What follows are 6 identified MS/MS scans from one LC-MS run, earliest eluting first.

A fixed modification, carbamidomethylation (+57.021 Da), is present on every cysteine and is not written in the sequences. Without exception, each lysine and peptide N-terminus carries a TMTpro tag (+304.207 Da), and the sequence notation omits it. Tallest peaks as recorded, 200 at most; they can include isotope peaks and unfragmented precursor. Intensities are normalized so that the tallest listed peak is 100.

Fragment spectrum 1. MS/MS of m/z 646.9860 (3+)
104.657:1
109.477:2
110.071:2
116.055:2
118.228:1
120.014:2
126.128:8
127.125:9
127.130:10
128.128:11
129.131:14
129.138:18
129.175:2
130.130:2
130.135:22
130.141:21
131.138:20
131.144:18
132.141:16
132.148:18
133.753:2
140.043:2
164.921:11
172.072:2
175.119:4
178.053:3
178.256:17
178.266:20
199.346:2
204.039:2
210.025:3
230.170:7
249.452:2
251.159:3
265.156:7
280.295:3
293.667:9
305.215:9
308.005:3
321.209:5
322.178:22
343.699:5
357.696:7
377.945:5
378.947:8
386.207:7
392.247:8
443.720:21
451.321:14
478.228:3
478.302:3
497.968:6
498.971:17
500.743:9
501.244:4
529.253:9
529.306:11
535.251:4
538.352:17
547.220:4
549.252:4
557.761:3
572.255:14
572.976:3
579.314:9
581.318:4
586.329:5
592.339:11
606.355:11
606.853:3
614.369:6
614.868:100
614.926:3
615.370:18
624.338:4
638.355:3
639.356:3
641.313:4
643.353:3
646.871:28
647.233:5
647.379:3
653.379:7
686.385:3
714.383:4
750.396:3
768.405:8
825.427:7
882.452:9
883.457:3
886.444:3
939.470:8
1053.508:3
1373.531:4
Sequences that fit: {"SHGGAGDNGGGDDSK": "99%"}
Elemental formula: C65[13C]14H125N21[15N]4O31
Bond coverage: 14 of 14
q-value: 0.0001
Precursor neutral mass: 1937.936 Da
Residues whose order the peaks leave open: none
Assigned peaks:
m/z 451.32: y1 +K
m/z 538.35: y2 +S
m/z 653.38: y3 +D
m/z 768.41: y4 +D
m/z 825.43: y5 +G
m/z 882.45: y6 +G
m/z 939.47: y7 +G
m/z 1053.51: y8 +N
m/z 392.25: b1 +S
m/z 529.31: b2 +H
m/z 265.16: b2^2+
m/z 586.33: b3 +G
m/z 293.67: b3^2+
m/z 643.35: b4 +G
m/z 322.18: b4^2+
m/z 714.38: b5 +A
m/z 357.70: b5^2+
m/z 386.21: b6^2+ +G
m/z 443.72: b7^2+ +D
m/z 500.74: b8^2+ +N
m/z 529.25: b9^2+ +G
m/z 557.76: b10^2+ +G
m/z 750.40: y4-H2O
m/z 549.25: b10-NH3^2+
m/z 641.31: prec-NH3^3+
m/z 172.07: int GGG
m/z 110.07: immonium H
m/z 305.22: intact tag
m/z 126.13: reporter
m/z 127.13: reporter
m/z 127.13: reporter
m/z 128.13: reporter
m/z 129.13: reporter
m/z 129.14: reporter
m/z 130.13: reporter
m/z 130.14: reporter
m/z 130.14: reporter
m/z 131.14: reporter
m/z 131.14: reporter
m/z 132.14: reporter
m/z 132.15: reporter
m/z 501.24: b8^2+ 13C
m/z 883.46: y6 13C

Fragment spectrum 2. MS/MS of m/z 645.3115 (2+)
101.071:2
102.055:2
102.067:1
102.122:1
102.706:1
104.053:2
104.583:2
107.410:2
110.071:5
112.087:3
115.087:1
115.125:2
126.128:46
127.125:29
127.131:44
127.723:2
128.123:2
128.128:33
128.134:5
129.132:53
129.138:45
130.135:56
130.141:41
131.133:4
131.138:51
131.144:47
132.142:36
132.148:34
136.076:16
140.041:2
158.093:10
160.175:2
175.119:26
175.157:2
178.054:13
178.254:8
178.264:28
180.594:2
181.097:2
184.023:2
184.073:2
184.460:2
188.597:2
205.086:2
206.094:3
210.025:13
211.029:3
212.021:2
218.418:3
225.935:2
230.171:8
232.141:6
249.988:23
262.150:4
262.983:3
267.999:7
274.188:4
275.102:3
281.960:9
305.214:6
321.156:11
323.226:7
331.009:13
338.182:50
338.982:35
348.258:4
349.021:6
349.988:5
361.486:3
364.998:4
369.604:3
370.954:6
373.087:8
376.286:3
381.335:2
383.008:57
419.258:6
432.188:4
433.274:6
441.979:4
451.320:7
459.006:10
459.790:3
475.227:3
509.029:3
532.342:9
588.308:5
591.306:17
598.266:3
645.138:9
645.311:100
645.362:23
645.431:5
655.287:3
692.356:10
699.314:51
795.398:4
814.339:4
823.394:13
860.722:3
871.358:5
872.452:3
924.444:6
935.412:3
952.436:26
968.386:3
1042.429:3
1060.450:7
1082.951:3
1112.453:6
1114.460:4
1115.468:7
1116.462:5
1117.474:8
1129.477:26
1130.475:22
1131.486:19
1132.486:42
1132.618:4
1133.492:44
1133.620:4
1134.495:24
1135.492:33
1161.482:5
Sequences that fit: {"NGDTMEYR": "99%"}
Elemental formula: C47[13C]7H85N13[15N]2O19S
Bond coverage: 7 of 7
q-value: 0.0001
Precursor neutral mass: 1288.608 Da
Residues whose order the peaks leave open: none
Assigned peaks:
m/z 175.12: y1 +R
m/z 338.18: y2 +Y
m/z 598.27: y4 +ME
m/z 699.31: y5 +T
m/z 814.34: y6 +D
m/z 871.36: y7 +G
m/z 419.26: b1 +N
m/z 591.31: b3 +GD
m/z 692.36: b4 +T
m/z 823.39: b5 +M
m/z 952.44: b6 +E
m/z 158.09: y1-NH3
m/z 321.16: y2-NH3
m/z 935.41: b6-NH3
m/z 795.40: a5
m/z 924.44: a6
m/z 645.31: prec^2+
m/z 102.06: immonium E
m/z 104.05: immonium M
m/z 112.09: immonium R-NH3
m/z 136.08: immonium Y
m/z 305.21: intact tag
m/z 126.13: reporter
m/z 127.13: reporter
m/z 127.13: reporter
m/z 128.12: reporter
m/z 128.13: reporter
m/z 128.13: reporter
m/z 129.13: reporter
m/z 129.14: reporter
m/z 130.14: reporter
m/z 130.14: reporter
m/z 131.13: reporter
m/z 131.14: reporter
m/z 131.14: reporter
m/z 132.14: reporter
m/z 132.15: reporter

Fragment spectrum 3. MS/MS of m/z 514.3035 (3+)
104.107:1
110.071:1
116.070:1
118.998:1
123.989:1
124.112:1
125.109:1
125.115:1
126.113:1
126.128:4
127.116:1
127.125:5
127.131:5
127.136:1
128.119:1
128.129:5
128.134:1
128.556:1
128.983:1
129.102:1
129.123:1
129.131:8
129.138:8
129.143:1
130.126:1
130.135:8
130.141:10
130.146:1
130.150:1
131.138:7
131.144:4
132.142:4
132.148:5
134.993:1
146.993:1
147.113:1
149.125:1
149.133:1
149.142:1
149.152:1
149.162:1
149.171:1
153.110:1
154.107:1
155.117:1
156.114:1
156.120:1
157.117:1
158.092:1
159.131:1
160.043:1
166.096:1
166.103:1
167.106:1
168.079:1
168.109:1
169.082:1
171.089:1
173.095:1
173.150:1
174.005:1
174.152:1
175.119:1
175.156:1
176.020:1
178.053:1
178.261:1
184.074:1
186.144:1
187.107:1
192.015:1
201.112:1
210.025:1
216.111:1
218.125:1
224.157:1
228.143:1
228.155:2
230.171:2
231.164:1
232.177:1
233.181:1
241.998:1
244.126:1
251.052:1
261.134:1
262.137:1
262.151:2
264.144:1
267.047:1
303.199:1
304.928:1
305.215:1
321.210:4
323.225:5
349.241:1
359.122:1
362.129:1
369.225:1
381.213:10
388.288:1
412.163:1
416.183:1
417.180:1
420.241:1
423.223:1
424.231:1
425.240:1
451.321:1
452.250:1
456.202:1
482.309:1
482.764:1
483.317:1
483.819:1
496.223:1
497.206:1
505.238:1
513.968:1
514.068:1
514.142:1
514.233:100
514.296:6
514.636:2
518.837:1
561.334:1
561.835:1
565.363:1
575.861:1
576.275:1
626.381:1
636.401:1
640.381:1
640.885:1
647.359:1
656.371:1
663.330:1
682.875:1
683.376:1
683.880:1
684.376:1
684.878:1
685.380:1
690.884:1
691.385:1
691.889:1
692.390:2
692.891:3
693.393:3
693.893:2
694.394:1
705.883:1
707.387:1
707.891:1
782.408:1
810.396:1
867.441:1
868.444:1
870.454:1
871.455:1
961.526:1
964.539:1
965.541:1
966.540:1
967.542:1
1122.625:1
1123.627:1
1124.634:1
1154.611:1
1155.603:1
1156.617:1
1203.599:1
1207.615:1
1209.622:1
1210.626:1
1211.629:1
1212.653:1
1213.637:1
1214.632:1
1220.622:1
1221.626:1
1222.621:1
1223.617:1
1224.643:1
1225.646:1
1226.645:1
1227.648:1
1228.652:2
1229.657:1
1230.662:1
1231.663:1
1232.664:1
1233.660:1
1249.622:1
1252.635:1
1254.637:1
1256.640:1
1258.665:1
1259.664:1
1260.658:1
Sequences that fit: {"DLKANESR": "90%"}
Elemental formula: C53[13C]14H115N15[15N]4O21
Bond coverage: 6 of 7
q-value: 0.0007
Precursor neutral mass: 1539.889 Da
Residues whose order the peaks leave open: L2-K3
Assigned peaks:
m/z 175.12: y1 +R
m/z 262.15: y2 +S
m/z 505.24: y4 +NE
m/z 576.28: y5 +A
m/z 561.33: y7^2+ +LK
m/z 420.24: b1 +D
m/z 483.32: b3^2+ +LK
m/z 518.84: b4^2+ +A
m/z 575.86: b5^2+ +N
m/z 640.38: b6^2+ +E
m/z 158.09: y1-NH3
m/z 305.22: intact tag
m/z 126.13: reporter
m/z 127.13: reporter
m/z 127.13: reporter
m/z 127.14: reporter
m/z 128.13: reporter
m/z 128.13: reporter
m/z 129.13: reporter
m/z 129.14: reporter
m/z 129.14: reporter
m/z 130.14: reporter
m/z 130.14: reporter
m/z 130.15: reporter
m/z 131.14: reporter
m/z 131.14: reporter
m/z 132.14: reporter
m/z 132.15: reporter
m/z 483.82: b3^2+ 13C
m/z 561.84: y7^2+ 13C
m/z 640.89: b6^2+ 13C

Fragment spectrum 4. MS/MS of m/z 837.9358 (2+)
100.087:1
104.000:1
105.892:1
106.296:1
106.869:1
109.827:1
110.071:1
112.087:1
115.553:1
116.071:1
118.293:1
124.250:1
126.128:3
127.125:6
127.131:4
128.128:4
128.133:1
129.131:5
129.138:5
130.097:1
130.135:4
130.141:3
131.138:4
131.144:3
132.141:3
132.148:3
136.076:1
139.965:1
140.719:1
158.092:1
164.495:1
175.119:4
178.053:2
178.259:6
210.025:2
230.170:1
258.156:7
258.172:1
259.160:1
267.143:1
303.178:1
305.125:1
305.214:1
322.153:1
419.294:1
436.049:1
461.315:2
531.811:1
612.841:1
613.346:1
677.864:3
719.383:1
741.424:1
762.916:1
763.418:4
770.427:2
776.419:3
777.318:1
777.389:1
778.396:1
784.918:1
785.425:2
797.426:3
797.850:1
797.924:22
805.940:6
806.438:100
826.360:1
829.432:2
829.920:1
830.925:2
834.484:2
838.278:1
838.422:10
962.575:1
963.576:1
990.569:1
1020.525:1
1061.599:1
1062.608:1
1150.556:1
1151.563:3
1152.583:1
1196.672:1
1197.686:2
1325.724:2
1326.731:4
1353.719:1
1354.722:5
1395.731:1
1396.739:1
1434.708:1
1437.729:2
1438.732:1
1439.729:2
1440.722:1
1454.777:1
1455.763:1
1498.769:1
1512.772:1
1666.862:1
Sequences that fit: {"RMIEGVAYEM(+15.99)R": "90%"}
Elemental formula: C65[13C]7H120N18[15N]2O21S2
Bond coverage: 6 of 10
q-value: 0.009
Precursor neutral mass: 1673.857 Da
Residues whose order the peaks leave open: M2-E4, G5-V6, A7-Y8
Assigned peaks:
m/z 175.12: y1 +R
m/z 322.15: y2 +M(+15.99)
m/z 461.32: b1 +R
m/z 834.48: b4 +MIE
m/z 990.57: b6 +GV
m/z 612.84: b8^2+ +AY
m/z 1353.72: b9 +E
m/z 158.09: y1-NH3
m/z 258.16: y2-CH4SO
m/z 305.13: y2-NH3
m/z 777.39: y7-CH4SO
m/z 1150.56: y10-CH4SO
m/z 962.58: a6
m/z 1325.72: a9
m/z 805.94: prec-CH4SO^2+
m/z 112.09: immonium R-NH3
m/z 136.08: immonium Y
m/z 305.21: intact tag
m/z 126.13: reporter
m/z 127.13: reporter
m/z 127.13: reporter
m/z 128.13: reporter
m/z 128.13: reporter
m/z 129.13: reporter
m/z 129.14: reporter
m/z 130.14: reporter
m/z 130.14: reporter
m/z 131.14: reporter
m/z 131.14: reporter
m/z 132.14: reporter
m/z 132.15: reporter
m/z 259.16: y2-CH4SO 13C
m/z 613.35: b8^2+ 13C
m/z 963.58: a6 13C

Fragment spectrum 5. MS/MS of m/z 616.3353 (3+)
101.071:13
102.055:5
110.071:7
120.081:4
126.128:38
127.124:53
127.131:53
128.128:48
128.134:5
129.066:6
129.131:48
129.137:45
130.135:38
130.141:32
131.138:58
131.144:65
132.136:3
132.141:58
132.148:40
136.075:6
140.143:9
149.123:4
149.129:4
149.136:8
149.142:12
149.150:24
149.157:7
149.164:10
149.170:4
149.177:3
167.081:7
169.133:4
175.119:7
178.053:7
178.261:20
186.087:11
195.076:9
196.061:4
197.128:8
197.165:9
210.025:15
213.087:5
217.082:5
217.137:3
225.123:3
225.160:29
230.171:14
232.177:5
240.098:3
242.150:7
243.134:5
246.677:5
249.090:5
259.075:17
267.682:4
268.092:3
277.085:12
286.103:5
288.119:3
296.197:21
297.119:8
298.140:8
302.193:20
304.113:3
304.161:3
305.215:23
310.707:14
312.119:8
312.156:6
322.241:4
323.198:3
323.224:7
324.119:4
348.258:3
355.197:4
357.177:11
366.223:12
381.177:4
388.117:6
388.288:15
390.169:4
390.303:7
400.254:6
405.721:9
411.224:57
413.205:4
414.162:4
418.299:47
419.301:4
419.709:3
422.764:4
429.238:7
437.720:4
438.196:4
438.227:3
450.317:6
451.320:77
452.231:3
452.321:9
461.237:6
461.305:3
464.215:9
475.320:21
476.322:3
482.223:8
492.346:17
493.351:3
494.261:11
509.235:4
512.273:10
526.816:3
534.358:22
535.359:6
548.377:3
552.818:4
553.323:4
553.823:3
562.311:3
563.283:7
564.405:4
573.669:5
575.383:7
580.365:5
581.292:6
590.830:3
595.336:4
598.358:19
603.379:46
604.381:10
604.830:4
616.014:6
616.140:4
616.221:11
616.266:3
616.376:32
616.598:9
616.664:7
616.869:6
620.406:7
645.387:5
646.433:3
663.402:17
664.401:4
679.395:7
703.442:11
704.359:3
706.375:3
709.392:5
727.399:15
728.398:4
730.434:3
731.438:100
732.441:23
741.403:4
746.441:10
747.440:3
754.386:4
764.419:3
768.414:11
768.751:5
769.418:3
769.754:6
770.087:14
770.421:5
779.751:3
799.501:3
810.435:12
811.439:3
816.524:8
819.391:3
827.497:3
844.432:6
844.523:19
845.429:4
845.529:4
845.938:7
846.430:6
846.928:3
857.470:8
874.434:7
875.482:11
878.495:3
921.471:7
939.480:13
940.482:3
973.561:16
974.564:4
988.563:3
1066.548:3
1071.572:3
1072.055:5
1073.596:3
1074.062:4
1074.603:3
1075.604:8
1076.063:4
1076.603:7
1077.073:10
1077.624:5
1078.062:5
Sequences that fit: {"IGQQIEM(+15.99)EM(+15.99)K": "99%"}
Elemental formula: C66[13C]14H137N15[15N]4O25S2
Bond coverage: 9 of 9
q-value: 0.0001
Precursor neutral mass: 1845.984 Da
Residues whose order the peaks leave open: none
Assigned peaks:
m/z 451.32: y1 +K
m/z 598.36: y2 +M(+15.99)
m/z 727.40: y3 +E
m/z 874.43: y4 +M(+15.99)
m/z 437.72: y4^2+
m/z 418.30: b1 +I
m/z 475.32: b2 +G
m/z 603.38: b3 +Q
m/z 731.44: b4 +Q
m/z 844.52: b5 +I
m/z 973.56: b6 +E
m/z 534.36: y2-CH4SO
m/z 663.40: y3-CH4SO
m/z 709.39: y3-H2O
m/z 355.20: y3-H2O^2+
m/z 810.44: y4-CH4SO
m/z 405.72: y4-CH4SO^2+
m/z 939.48: y5-CH4SO
m/z 827.50: b5-NH3
m/z 390.30: a1
m/z 575.38: a3
m/z 703.44: a4
m/z 816.52: a5
m/z 390.17: int IEM(+15.99)
m/z 101.07: immonium Q
m/z 102.06: immonium E
m/z 305.22: intact tag
m/z 126.13: reporter
m/z 127.12: reporter
m/z 127.13: reporter
m/z 128.13: reporter
m/z 128.13: reporter
m/z 129.13: reporter
m/z 129.14: reporter
m/z 130.14: reporter
m/z 130.14: reporter
m/z 131.14: reporter
m/z 131.14: reporter
m/z 132.14: reporter
m/z 132.14: reporter
m/z 132.15: reporter
m/z 419.30: b1 13C
m/z 452.32: y1 13C
m/z 476.32: b2 13C
m/z 535.36: y2-CH4SO 13C
m/z 604.38: b3 13C
m/z 664.40: y3-CH4SO 13C
m/z 728.40: y3 13C
m/z 732.44: b4 13C
m/z 811.44: y4-CH4SO 13C
m/z 845.53: b5 13C
m/z 940.48: y5-CH4SO 13C
m/z 974.56: b6 13C

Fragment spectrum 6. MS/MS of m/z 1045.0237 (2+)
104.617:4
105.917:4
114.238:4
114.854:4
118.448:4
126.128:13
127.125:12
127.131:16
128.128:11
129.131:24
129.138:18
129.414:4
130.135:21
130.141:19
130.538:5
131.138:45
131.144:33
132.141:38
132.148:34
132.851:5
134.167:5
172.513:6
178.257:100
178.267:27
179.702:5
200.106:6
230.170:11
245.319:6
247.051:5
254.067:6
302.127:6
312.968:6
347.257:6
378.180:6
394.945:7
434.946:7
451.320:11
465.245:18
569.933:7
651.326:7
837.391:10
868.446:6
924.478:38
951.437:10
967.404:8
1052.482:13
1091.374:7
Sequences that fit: {"CWADNTLPECSK": "99%"}
Elemental formula: C77[13C]14H143N19[15N]4O28S2
Bond coverage: 7 of 11
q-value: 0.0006
Precursor neutral mass: 2088.033 Da
Residues whose order the peaks leave open: A3-D4, P8-S11
Assigned peaks:
m/z 451.32: y1 +K
m/z 924.48: y5
m/z 465.25: b1 +C
m/z 651.33: b2 +W
m/z 837.39: b4 +AD
m/z 951.44: b5 +N
m/z 1052.48: b6 +T
m/z 126.13: reporter
m/z 127.13: reporter
m/z 127.13: reporter
m/z 128.13: reporter
m/z 129.13: reporter
m/z 129.14: reporter
m/z 130.14: reporter
m/z 130.14: reporter
m/z 131.14: reporter
m/z 131.14: reporter
m/z 132.14: reporter
m/z 132.15: reporter

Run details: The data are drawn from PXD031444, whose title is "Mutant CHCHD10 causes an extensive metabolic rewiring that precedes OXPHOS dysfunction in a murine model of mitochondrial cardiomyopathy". Source organism: Mus musculus. Enzyme used for proteolysis: trypsin. Measured on Orbitrap Fusion Lumos (HCD).